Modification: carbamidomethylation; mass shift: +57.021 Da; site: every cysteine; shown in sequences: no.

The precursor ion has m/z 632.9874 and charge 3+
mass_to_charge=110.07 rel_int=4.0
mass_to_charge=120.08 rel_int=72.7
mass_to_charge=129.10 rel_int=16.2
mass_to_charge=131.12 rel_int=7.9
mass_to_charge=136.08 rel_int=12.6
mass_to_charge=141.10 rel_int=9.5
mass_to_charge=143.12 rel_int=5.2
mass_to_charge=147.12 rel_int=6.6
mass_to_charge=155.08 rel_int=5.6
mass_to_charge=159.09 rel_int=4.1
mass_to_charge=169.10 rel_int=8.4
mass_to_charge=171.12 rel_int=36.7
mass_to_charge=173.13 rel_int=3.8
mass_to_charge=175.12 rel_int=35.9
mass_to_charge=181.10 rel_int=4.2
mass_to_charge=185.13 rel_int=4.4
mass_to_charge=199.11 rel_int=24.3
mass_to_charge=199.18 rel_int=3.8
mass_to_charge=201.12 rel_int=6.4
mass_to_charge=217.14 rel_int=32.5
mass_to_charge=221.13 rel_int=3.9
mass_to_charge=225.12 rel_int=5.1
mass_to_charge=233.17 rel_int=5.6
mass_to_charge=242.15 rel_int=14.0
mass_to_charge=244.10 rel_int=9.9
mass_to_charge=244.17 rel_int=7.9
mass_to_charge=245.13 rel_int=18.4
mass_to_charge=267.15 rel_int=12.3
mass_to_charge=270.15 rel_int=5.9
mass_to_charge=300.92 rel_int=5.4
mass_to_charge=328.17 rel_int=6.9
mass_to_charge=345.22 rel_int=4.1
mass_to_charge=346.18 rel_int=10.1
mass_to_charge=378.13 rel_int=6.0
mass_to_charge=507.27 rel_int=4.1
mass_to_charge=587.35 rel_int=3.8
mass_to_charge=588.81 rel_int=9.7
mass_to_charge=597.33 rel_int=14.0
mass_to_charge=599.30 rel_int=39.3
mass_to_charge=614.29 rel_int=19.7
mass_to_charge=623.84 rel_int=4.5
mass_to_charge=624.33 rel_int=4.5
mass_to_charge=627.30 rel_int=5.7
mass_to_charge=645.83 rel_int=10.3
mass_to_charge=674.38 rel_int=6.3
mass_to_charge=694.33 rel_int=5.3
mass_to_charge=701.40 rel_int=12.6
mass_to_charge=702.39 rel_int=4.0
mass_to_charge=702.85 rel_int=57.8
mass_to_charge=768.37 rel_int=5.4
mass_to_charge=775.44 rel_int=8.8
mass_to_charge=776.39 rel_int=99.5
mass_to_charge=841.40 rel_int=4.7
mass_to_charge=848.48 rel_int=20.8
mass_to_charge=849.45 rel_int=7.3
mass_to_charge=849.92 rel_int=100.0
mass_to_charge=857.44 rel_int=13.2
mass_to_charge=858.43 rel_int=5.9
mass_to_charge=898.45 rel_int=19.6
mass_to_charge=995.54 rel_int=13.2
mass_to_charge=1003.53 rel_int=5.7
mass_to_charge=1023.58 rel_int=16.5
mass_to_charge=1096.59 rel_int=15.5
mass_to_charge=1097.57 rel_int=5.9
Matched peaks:
175.12,y1
857.44,y6
588.81,y8²⁺
645.83,y9²⁺
702.85,y10²⁺
776.39,y11²⁺
849.92,y12²⁺
898.45,y13²⁺
599.30,y13³⁺
199.11,b2
346.18,b3
181.10,b2-H2O
328.17,b3-H2O
171.12,a2
217.14,internal-PF-CO
245.13,internal-PF
120.08,imm(F)
136.08,imm(Y)
Interpretation: TPFFNNYRPQFYFR - 0.99
Mods: none
Calculated mass: 1895.9107 Da
Error: +15.6 ppm
Explained intensity: 63%
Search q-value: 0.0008
Taxon: Brochothrix thermosphacta
Residues whose order the peaks leave open: Y7-R8, P9-F13

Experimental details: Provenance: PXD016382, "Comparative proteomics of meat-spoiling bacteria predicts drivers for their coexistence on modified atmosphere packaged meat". Recorded for this sample: material: bacterial cells; medium: meat simulation medium; time: exponential growth phase. The protease here was trypsin. Recorded with HCD fragmentation (instrument: Q Exactive HF-X).